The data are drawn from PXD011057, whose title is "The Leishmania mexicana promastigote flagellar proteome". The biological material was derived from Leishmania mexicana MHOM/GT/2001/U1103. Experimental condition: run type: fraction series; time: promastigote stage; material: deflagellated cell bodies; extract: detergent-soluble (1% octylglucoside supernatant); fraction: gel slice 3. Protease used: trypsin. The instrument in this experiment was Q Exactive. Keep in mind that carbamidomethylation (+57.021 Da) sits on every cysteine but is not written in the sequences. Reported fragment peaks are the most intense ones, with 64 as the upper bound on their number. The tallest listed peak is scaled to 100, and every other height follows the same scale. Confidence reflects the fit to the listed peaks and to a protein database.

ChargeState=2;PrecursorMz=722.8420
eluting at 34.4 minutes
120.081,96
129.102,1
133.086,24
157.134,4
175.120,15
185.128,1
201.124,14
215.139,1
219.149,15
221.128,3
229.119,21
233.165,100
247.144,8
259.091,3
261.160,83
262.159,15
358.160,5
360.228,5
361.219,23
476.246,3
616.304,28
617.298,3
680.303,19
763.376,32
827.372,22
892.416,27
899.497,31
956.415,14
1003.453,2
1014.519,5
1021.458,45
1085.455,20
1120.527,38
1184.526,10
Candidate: LFVEEFGM(ox)DVSR
Probability correct: 0.99
Mods: oxidation on M8
Elemental formula: C64H97N15O21S
Precursor error: -0.7 ppm
Matched intensity: 88%
Bond coverage: 8 of 11
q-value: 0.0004
Protein's organism: Leishmania mexicana
Peak annotations: 120.081: F immonium | 175.120: y1 | 201.124: int(VE-CO) | 219.149: int(FV-CO) | 229.119: int(VE) | 233.165: a2 | 247.144: int(FV) | 259.091: int(EE) | 261.160: b2 | 358.160: int(VEE) | 360.228: b3 | 361.219: y3 | 476.246: y4 | 616.304: y6-CH4SO | 680.303: y6 | 763.376: y7-CH4SO | 827.372: y7 | 892.416: y8-CH4SO | 956.415: y8 | 1021.458: y9-CH4SO | 1085.455: y9 | 1120.527: y10-CH4SO | 1184.526: y10